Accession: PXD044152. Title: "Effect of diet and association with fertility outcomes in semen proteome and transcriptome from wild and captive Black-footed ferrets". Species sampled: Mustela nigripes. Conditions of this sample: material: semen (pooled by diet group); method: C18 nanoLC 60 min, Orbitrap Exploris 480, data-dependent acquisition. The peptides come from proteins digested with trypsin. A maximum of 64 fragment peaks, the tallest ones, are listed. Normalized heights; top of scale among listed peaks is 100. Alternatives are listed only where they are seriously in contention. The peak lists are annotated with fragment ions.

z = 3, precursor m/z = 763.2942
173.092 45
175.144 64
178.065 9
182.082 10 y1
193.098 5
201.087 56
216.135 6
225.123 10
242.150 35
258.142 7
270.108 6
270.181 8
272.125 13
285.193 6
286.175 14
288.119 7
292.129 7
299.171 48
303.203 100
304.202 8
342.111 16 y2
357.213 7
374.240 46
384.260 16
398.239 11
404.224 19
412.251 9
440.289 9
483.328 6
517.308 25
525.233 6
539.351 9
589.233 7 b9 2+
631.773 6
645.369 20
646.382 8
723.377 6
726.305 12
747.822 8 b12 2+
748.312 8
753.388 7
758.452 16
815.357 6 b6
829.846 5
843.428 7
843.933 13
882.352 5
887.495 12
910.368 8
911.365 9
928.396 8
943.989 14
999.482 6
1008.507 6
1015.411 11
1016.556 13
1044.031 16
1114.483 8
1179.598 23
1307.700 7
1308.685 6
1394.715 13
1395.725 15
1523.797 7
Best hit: NKC(+57.02)QFHSDC(+57.02)IFGYEC(+57.02)C(+57.02)Y - 0.75
Measured neutral mass: 2286.861 Da